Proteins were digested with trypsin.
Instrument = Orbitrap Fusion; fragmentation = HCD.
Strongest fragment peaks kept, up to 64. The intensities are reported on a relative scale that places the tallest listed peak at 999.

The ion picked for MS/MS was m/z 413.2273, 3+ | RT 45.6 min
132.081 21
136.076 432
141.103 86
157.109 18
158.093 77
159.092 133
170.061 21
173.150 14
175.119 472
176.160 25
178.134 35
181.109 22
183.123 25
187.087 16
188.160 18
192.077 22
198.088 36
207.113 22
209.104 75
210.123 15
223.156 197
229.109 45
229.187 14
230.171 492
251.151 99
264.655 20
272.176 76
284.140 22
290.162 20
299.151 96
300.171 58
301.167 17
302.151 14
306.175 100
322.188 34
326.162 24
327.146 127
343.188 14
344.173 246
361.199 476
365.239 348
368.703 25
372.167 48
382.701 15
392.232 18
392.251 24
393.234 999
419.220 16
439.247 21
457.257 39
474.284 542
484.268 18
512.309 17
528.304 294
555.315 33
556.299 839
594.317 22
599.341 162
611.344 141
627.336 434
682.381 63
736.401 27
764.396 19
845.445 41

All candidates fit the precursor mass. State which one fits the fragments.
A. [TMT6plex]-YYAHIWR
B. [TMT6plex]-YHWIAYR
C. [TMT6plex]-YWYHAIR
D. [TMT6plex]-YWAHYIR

A, peptide [TMT6plex]-YYAHIWR. Matched b and y ions: 13 for A, 3 for B, 3 for C and 3 for D.

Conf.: 0.99
Assigned peaks:
imm(Y) 136.076
y1-H2O 157.109
y1-NH3 158.093
imm(W) 159.092
y1 175.119
int AH-CO 181.109
int AH 209.104
int HI-CO 223.156
intact tag 230.171
int HI 251.151
int IW-CO 272.176
int IW 300.171
y4^2+ 306.175
int AHI 322.188
y2-H2O 343.188
y2-NH3 344.173
y2 361.199
a1 365.239
int YAH 372.167
b4^2+ 382.701
b1 393.234
b5^2+ 439.247
y3-NH3 457.257
y3 474.284
a2 528.304
b2 556.299
y4-NH3 594.317
a3 599.341
y4 611.344
b3 627.336
y5 682.381
a4 736.401
b4 764.396
y6 845.445